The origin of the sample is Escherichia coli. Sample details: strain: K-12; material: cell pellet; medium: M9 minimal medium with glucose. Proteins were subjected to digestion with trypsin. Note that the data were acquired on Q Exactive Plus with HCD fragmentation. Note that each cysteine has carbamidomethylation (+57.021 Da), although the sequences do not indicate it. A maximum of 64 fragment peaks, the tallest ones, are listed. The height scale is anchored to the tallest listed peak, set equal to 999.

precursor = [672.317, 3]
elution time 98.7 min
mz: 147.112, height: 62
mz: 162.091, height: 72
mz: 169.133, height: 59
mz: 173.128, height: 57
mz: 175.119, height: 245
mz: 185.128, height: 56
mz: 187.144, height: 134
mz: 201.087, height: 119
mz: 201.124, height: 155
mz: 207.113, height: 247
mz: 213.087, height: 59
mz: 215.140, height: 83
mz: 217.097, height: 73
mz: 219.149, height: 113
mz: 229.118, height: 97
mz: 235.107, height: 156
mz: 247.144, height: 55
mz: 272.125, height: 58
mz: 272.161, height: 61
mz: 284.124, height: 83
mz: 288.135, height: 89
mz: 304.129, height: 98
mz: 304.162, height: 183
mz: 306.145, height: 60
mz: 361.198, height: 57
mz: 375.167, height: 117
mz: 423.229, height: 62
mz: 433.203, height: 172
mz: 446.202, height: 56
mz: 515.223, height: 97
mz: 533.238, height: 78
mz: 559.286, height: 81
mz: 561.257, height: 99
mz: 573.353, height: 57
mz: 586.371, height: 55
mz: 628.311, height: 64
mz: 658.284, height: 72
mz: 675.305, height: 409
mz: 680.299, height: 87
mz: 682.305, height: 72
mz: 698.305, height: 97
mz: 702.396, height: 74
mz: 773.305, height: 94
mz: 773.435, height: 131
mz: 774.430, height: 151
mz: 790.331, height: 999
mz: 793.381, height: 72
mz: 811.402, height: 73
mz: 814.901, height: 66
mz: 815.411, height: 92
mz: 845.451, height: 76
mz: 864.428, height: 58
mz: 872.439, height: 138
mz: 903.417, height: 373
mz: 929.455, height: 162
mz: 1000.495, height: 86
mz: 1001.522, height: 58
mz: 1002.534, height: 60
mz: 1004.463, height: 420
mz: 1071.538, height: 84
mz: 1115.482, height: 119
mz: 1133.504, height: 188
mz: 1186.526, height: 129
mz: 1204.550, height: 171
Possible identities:
1. FSSAFSALAETLDNQEER	99%
Monoisotopic mass: 2013.9280 Da; Share of listed intensity explained: 67%; Bonds covered: 11 of 17; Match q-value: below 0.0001; Protein: Chain length determinant protein (wzzB, P76372); Protein's organism: Escherichia coli; Neutral mass: 2013.929 Da
Fragment assignments:
| m/z | ion |
|---|---|
| 175.119 | y1 |
| 185.128 | int(AL) |
| 187.144 | int(TL-CO) |
| 201.087 | int(AE) |
| 201.124 | int(LD-CO) |
| 207.113 | a2 |
| 215.140 | int(TL) |
| 217.097 | b2-H2O |
| 229.118 | int(LD) |
| 235.107 | b2 |
| 272.161 | int(SAL) |
| 288.135 | int(SAF-H2O) |
| 304.129 | b3-H2O |
| 304.162 | y2 |
| 306.145 | int(SAF) |
| 375.167 | b4-H2O |
| 433.203 | y3 |
| 561.257 | y4 |
| 658.284 | y5-NH3 |
| 675.305 | y5 |
| 680.299 | b7-H2O |
| 773.305 | y6-NH3 |
| 790.331 | y6 |
| 793.381 | b8-H2O |
| 811.402 | b8 |
| 864.428 | b9-H2O |
| 903.417 | y7 |
| 1004.463 | y8 |
| 1133.504 | y9 |
| 1186.526 | y10-H2O |
| 1204.550 | y10 |